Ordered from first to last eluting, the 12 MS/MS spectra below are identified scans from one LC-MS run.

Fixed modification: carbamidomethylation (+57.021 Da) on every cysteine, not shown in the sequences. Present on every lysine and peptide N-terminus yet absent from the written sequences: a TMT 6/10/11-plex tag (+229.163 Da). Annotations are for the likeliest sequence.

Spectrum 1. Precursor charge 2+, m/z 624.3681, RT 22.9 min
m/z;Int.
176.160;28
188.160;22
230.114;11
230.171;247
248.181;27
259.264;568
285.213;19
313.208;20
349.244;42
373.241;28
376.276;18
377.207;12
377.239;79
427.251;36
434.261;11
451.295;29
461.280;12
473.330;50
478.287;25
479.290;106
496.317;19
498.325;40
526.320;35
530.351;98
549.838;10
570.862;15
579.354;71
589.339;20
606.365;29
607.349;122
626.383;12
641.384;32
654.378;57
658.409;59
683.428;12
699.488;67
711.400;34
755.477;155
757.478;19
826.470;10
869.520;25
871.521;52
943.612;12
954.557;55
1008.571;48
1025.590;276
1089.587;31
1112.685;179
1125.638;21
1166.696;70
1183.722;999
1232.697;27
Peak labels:
tag ion 230.171
y1 376.276
b1 377.207
b2-CH4SO 427.251
y2 473.330
b3-CH4SO 526.320
y3 530.351
y4-NH3 641.384
b4-CH4SO 654.378
y4 658.409
b5-CH4SO 711.400
y5 757.478
y6 871.521
Plausible peptides:
1. M(ox)NVQGPK (high)
Share of listed intensity explained: 18%
Bond coverage: 6 of 6
Residues the ladder does not order: none

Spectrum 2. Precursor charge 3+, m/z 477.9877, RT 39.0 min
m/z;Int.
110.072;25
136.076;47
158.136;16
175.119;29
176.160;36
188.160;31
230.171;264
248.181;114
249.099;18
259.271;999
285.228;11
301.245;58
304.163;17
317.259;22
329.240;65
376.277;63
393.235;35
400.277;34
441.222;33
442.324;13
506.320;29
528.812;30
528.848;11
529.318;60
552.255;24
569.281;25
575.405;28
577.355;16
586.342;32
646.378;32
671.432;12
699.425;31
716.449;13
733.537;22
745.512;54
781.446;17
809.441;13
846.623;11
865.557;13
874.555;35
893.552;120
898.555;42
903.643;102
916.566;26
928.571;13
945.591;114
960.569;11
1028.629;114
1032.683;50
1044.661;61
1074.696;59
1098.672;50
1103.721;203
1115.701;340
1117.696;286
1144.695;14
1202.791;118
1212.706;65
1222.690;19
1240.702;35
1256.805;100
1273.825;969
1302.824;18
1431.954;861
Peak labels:
tag ion 230.171
a1 301.245
b1 329.240
y1 376.277
b2 400.277
b6^2+ 528.848
b3 529.318
b4 586.342
a5 671.432
b5 699.425
y2 733.537
y3 846.623
y4 903.643
y5 1032.683
y6 1103.721
precursor 1431.954
Plausible peptides:
1. VAEGLKK (high)
Share of listed intensity explained: 30%
Bond coverage: 6 of 6
Residues the ladder does not order: none

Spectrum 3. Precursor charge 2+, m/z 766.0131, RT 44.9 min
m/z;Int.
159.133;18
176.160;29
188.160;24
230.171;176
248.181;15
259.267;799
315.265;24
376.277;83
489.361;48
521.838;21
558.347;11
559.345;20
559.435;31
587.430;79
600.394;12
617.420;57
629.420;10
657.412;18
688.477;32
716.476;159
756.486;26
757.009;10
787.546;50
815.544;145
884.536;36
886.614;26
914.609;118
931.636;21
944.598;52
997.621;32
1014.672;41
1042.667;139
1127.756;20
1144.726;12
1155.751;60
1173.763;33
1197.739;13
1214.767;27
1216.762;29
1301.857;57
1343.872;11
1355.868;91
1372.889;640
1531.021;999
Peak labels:
tag ion 230.171
y1 376.277
y2 489.361
b5^2+ 521.838
a1 559.435
b1 587.430
y3-NH3 600.394
y3 617.420
a2 688.477
b2 716.476
precursor-H2O^2+ 757.009
a3 787.546
b3 815.544
a4 886.614
b4 914.609
y6 944.598
a5 1014.672
b5 1042.667
a6 1127.756
b6 1155.751
precursor 1531.021
Plausible peptides:
1. KEVVQLK (very high)
Share of listed intensity explained: 54%
Bond coverage: 6 of 6
Residues the ladder does not order: none

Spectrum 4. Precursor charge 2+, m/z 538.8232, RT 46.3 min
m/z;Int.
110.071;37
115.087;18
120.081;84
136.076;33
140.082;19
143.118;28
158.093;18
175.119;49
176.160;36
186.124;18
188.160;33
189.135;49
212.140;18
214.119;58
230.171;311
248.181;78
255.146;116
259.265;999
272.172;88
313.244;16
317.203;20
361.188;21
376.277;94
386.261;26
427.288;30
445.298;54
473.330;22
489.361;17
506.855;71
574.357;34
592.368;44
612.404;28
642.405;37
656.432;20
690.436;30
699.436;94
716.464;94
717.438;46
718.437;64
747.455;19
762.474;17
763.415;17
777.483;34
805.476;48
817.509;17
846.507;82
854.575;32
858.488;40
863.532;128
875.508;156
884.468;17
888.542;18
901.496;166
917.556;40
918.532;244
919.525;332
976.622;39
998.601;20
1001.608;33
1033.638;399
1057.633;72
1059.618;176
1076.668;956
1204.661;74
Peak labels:
imm(Y) 136.076
y1-NH3 158.093
y1 175.119
tag ion 230.171
y2-NH3 255.146
y2 272.172
b4 642.405
y6 718.437
b5 805.476
Plausible peptides:
1. ELGIYPR (high)
Share of listed intensity explained: 12%
Bond coverage: 4 of 6
Residues the ladder does not order: L2-I4

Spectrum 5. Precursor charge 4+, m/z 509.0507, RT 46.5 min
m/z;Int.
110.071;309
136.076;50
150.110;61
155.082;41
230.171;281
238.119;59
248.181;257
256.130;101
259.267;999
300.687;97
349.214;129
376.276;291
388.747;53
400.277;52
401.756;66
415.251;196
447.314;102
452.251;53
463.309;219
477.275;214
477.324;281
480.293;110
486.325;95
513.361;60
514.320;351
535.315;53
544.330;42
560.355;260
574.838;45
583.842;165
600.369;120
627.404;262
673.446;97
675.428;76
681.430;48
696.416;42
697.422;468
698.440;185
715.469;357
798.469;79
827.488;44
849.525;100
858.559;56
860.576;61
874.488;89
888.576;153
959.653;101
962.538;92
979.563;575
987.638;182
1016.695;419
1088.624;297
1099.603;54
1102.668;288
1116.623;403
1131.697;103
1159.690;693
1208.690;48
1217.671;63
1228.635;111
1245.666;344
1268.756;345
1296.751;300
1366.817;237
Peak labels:
imm(H) 110.071
tag ion 230.171
y1 376.276
y2 477.324
y4-CH4SO 673.446
b9-H2O^2+ 696.416
a4 860.576
b4 888.576
b5 987.638
b6 1102.668
a7 1131.697
b7 1159.690
a8 1268.756
b8 1296.751
Plausible peptides:
1. KGPFVDGHLM(ox)TK (very high)
Share of listed intensity explained: 29%
Bond coverage: 7 of 11
Residues the ladder does not order: K1-F4, L9-M10

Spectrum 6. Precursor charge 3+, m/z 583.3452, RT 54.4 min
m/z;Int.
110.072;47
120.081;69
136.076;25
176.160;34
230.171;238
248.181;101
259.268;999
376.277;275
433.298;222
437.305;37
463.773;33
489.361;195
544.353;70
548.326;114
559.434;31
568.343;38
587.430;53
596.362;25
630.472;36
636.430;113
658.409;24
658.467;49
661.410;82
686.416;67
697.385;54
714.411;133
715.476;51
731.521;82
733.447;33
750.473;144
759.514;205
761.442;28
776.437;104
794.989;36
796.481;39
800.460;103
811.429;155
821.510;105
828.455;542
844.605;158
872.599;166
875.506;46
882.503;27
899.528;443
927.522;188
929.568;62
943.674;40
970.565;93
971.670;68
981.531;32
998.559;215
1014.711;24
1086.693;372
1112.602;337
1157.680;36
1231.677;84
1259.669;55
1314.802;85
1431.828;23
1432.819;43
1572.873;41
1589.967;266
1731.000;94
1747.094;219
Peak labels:
imm(F) 120.081
tag ion 230.171
y1 376.277
y2 489.361
b3-NH3 568.343
y3 636.430
a4 686.416
b4-NH3 697.385
b4 714.411
y4-NH3 733.447
y4 750.473
a5 800.460
b5-NH3 811.429
y5 821.510
b5 828.455
a6 899.528
b6 927.522
a7 970.565
b7-NH3 981.531
b7 998.559
b8 1112.602
a9 1231.677
b9 1259.669
Plausible peptides:
1. RQAENVANFLK (very high)
Share of listed intensity explained: 46%
Bond coverage: 7 of 10
Residues the ladder does not order: R1-E4

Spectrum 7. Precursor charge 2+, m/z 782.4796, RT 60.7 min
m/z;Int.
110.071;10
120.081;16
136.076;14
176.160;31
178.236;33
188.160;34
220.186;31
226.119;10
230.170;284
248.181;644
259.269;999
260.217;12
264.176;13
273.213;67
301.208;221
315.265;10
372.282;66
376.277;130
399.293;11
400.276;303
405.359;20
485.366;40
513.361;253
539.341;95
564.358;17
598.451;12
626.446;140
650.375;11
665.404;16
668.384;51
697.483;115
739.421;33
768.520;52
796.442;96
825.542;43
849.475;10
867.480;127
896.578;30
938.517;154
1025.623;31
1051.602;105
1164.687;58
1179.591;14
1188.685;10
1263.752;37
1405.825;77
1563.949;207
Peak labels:
imm(Y) 136.076
tag ion 230.170
a1 273.213
b1 301.208
a2 372.282
y1 376.277
b2 400.276
a3 485.366
b3 513.361
y2 539.341
a4 598.451
b4 626.446
y3-H2O 650.375
y3 668.384
b5 697.483
y4 739.421
b6 768.520
y5 796.442
b7 825.542
y6-H2O 849.475
y6 867.480
b8 896.578
y7 938.517
b9 1025.623
y8 1051.602
y9 1164.687
b10 1188.685
y10 1263.752
precursor 1563.949
Plausible peptides:
1. AVIIAAGAEYK (very high)
Share of listed intensity explained: 58%
Bond coverage: 10 of 10
Residues the ladder does not order: none

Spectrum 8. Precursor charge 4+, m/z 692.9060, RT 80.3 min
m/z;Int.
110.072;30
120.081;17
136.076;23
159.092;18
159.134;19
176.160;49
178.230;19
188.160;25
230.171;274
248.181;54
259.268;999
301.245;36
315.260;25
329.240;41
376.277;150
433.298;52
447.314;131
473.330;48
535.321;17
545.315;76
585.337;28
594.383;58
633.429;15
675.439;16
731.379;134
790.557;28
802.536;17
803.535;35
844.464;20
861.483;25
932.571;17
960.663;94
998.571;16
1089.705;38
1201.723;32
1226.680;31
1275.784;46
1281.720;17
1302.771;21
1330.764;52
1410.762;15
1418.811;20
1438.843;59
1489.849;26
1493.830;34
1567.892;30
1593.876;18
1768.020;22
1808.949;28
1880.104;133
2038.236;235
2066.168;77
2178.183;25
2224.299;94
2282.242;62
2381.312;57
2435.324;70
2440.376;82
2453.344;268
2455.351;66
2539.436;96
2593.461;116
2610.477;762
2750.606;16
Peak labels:
imm(Y) 136.076
imm(W) 159.092
tag ion 230.171
a1 301.245
b1 329.240
y1 376.277
y2 433.298
b3 545.315
b5 731.379
y3 790.557
b6 844.464
y5 960.663
y6 1089.705
b7 1201.723
y7 1275.784
a8 1302.771
b8 1330.764
y8 1438.843
b9 1493.830
y9 1567.892
b11 1808.949
y11 2038.236
y13 2224.299
y15 2440.376
Plausible peptides:
1. VTDADIKEYWEGLKGK (very high)
Share of listed intensity explained: 32%
Bond coverage: 12 of 15
Residues the ladder does not order: T2-D3, A4-D5, G12-L13

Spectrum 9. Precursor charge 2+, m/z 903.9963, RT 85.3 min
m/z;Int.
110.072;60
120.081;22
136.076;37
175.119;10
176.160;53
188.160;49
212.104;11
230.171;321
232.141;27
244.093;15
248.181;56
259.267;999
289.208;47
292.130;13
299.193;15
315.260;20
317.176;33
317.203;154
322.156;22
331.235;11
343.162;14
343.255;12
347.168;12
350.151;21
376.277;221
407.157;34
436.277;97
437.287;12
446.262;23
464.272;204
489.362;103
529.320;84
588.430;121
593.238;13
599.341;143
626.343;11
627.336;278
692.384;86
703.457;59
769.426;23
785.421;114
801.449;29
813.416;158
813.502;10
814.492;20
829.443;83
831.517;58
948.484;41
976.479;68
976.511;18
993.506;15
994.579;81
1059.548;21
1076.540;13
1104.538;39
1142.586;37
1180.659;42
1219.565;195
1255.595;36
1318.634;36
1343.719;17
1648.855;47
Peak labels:
imm(F) 120.081
imm(Y) 136.076
tag ion 230.171
internal QD 244.093
a1 289.208
internal YQ 292.130
b1 317.203
internal YW-CO 322.156
internal QDV 343.162
internal YW 350.151
y1 376.277
internal YQD 407.157
a2 436.277
b2-H2O 446.262
b2 464.272
y2 489.362
y3 588.430
internal WYQD 593.238
a3 599.341
b3 627.336
y4 703.457
a4 785.421
b4 813.416
y5-H2O 813.502
y5-NH3 814.492
y5 831.517
a5 948.484
b5 976.479
y6 994.579
a6 1076.540
b6 1104.538
y7 1180.659
b7 1219.565
b8 1318.634
y8 1343.719
Plausible peptides:
1. SFYWYQDVIK (very high)
Share of listed intensity explained: 60%
Bond coverage: 9 of 9
Residues the ladder does not order: none

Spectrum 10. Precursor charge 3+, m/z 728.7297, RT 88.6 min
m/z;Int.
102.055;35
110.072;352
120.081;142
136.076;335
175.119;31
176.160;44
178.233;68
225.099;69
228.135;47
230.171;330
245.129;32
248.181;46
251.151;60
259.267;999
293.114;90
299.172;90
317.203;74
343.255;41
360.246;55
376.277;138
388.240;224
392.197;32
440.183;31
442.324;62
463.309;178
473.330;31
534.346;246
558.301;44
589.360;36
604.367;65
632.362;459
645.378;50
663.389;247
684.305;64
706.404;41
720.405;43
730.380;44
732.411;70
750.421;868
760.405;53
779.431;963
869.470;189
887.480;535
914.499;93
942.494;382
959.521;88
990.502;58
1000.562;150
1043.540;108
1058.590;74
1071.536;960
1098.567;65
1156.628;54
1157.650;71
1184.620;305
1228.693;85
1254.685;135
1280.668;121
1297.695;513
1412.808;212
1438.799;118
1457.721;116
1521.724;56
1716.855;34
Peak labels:
imm(E) 102.055
imm(H) 110.072
imm(F) 120.081
imm(Y) 136.076
internal HS 225.099
tag ion 230.171
internal PF 245.129
internal LH 251.151
internal YE 293.114
b1 317.203
a2 360.246
y1 376.277
b2 388.240
internal PFF 392.197
internal FYE 440.183
y2 463.309
y3 534.346
a4 604.367
b4 632.362
y4-H2O 645.378
y4 663.389
internal PFFYE 684.305
y5-H2O 732.411
y5 750.421
b5 779.431
y6-H2O 869.470
y6 887.480
a6 914.499
b6 942.494
y7 1000.562
a7 1043.540
b7 1071.536
a8 1156.628
b8 1184.620
b9 1297.695
Plausible peptides:
1. SAPFFYEILHSEASK (very high)
Share of listed intensity explained: 74%
Bond coverage: 13 of 14
Residues the ladder does not order: P3-F4

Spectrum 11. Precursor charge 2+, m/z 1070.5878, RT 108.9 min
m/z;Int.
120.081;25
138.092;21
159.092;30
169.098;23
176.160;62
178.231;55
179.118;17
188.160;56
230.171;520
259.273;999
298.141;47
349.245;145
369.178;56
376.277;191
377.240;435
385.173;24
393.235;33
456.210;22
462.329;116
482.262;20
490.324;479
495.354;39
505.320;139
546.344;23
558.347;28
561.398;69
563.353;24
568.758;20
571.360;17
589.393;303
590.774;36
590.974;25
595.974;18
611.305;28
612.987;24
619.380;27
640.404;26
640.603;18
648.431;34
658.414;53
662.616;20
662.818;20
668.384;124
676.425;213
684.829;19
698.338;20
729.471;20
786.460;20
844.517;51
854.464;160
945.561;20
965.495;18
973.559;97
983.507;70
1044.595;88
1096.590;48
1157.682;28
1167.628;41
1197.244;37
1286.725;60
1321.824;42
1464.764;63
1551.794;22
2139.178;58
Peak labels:
imm(F) 120.081
imm(W) 159.092
internal PA 169.098
tag ion 230.171
internal PAE 298.141
a1 349.245
internal PAEA 369.178
y1 376.277
b1 377.240
internal SPAE 385.173
a2 462.329
internal PAEAL 482.262
b2 490.324
y2 505.320
a3 561.398
b3 589.393
internal PAEALE 611.305
a4 648.431
b4-H2O 658.414
y3 668.384
b4 676.425
b6 844.517
y4 854.464
a7 945.561
y5-H2O 965.495
b7 973.559
y5 983.507
b8 1044.595
y6 1096.590
b9 1157.682
y7 1167.628
b10 1286.725
y10 1464.764
y11 1551.794
Plausible peptides:
1. FLVSPAEALEWYEK (very high)
Share of listed intensity explained: 68%
Bond coverage: 12 of 13
Residues the ladder does not order: P5-A6

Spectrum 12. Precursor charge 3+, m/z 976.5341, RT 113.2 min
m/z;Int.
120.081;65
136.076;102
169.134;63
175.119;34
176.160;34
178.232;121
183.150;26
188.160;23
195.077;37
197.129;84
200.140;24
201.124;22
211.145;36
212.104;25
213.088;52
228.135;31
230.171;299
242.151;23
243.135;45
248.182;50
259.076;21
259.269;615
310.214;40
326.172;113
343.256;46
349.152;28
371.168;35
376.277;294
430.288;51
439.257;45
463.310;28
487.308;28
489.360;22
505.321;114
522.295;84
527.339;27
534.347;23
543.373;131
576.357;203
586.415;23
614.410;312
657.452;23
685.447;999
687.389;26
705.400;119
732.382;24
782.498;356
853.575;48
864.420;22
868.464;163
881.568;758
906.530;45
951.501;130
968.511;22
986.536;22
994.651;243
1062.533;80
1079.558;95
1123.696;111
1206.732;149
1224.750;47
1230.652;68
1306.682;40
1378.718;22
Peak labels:
imm(Y) 136.076
internal PV-CO 169.134
internal PV 197.129
internal NL-CO 200.140
internal SL 201.124
internal NL 228.135
tag ion 230.171
internal LQ 242.151
internal LE 243.135
internal PVL 310.214
b1 343.256
internal YAN 349.152
y1 376.277
b2 430.288
internal PVLE 439.257
y2-H2O 487.308
y2 505.321
b3 543.373
y3 576.357
a4 586.415
b4 614.410
a5 657.452
b5 685.447
y4-H2O 687.389
y4 705.400
b6 782.498
a7 853.575
y5 868.464
b7 881.568
y6-CH4SO 951.501
b8 994.651
y7-CH4SO 1079.558
b9 1123.696
b10-H2O 1206.732
b10 1224.750
y9-CH4SO 1306.682
Plausible peptides:
1. LSLAAPVLETVYANLQM(ox)YEAEK (very high)
Share of listed intensity explained: 75%
Bond coverage: 15 of 21
Residues the ladder does not order: V11-M17

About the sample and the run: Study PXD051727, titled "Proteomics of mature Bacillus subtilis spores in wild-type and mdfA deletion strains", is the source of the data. Sample from Bacillus subtilis PY79. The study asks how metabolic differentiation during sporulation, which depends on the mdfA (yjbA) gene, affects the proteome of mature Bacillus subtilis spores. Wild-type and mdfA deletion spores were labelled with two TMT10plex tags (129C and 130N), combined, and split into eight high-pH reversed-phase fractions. The sample: strain: PY79; material: mature spores; extract: high pH reversed-phase peptide fraction; fraction: 6. Enzymatic digestion was performed using trypsin. The instrument in this experiment was Orbitrap Fusion.